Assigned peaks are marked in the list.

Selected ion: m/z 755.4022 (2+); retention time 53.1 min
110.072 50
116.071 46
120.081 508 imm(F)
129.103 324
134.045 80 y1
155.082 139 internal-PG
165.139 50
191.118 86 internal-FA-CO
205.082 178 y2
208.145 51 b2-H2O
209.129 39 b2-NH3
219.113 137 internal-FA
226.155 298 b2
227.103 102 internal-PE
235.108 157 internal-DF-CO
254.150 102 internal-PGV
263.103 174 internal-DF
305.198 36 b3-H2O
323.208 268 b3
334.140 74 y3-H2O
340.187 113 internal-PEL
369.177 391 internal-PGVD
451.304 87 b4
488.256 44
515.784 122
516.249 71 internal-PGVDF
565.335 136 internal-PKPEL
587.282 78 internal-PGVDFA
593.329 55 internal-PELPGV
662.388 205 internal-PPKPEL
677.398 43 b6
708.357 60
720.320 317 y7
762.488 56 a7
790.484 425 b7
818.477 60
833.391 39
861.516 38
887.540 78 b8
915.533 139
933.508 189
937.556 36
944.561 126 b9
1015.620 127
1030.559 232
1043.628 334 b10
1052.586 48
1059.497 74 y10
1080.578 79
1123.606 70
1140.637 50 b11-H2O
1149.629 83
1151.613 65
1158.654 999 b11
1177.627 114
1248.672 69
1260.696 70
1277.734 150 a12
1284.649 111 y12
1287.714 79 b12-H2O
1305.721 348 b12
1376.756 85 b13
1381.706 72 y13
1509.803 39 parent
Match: KPPKPELPGVDFAD [secure]
Calculated mass: 1508.7875 Da
Precursor mass error: +1.6 ppm
Bonds covered: 12 of 13
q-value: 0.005
From protein: Ameloblastin (AMBN, Q9NP70)
Order not fixed by the main ion series: P5-E6

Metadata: Biological source: Homo sapiens. Conditions of this sample: material: tooth enamel (archaeological remains). Note that the peptides were measured with no protease digestion. Instrument | Q Exactive.